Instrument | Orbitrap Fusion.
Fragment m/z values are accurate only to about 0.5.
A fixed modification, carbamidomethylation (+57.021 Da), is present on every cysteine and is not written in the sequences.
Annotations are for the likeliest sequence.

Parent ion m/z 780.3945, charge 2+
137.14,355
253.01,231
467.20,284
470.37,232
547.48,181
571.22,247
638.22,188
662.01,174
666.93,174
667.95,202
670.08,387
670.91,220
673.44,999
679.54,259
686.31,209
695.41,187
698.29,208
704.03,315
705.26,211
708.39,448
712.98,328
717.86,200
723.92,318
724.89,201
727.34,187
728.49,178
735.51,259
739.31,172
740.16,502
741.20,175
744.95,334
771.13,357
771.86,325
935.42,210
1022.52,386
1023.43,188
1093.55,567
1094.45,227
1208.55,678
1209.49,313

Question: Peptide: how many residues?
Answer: Peptide length = 14 residues.

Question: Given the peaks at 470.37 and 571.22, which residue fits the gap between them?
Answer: They sit 100.85 apart, and that matches threonine (T) (residue mass 101.05).

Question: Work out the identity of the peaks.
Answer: y4 = 470.37; y5 +T = 571.22; y6 +H = 708.39; y8 +NI = 935.42; y9 +S = 1022.52; y10 +A = 1093.55; y10++ = 547.48; y11 +D = 1208.55; y12++ +H = 673.44; y13++ +T = 723.92; b4 = 467.20; b7 +ASN = 739.31; precursor-H2O++ = 771.13; y9 13C = 1023.43; y10 13C = 1094.45; y11 13C = 1209.49

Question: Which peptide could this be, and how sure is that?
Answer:
  LTHDASNIHTSTPR[Label:13C(6)15N(4)], 99%

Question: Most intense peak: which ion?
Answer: The signal at m/z 673.44 is annotated y12++: the last 12 residues (HDASNIHTSTPR), charge 2+.

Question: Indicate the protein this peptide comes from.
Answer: WD repeat-containing protein 47 (WDR47, O94967), residues 531 to 544.

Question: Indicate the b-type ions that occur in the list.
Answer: b4 and b7.

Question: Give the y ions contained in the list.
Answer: y4, y5, y6, y8, y9, y10, y11, y12 and y13.